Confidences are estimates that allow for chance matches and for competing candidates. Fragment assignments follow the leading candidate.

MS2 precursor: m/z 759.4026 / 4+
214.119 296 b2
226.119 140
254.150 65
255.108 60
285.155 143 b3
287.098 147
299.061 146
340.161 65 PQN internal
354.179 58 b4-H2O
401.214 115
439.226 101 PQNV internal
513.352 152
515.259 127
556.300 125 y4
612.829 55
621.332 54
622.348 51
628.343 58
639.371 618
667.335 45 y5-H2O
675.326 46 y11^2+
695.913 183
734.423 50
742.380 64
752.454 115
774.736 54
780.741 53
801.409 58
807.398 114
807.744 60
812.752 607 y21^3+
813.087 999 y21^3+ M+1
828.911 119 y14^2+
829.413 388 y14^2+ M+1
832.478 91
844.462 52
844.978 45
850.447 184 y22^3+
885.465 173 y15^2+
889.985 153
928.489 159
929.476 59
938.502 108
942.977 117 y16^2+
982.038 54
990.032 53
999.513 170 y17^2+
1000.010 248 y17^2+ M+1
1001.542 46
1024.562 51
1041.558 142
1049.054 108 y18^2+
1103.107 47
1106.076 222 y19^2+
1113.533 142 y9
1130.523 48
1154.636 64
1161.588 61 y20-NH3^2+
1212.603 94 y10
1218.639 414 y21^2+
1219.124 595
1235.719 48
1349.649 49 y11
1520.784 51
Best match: VNASLLPQNVLDLHGLHVDEALEHLMR with an M+1 precursor
How sure: low, 60%
Not ruled out: VNASLLPQ[+0.9840]NVLDLHGLHVDEALEHLMR [very low, 20%]; VNASLLPQN[+0.9840]VLDLHGLHVDEALEHLMR [very low, 5%]
Precursor neutral mass: 3033.581 Da (M+1 peak)

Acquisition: Taxonomy: Homo sapiens. Conditions of this sample: run type: fraction series; strain: Hep3B; material: cells; health: hepatocellular carcinoma; method: Q Exactive, data-dependent LC-MS/MS; fraction: fraction 16. MS/MS fragmentation: HCD.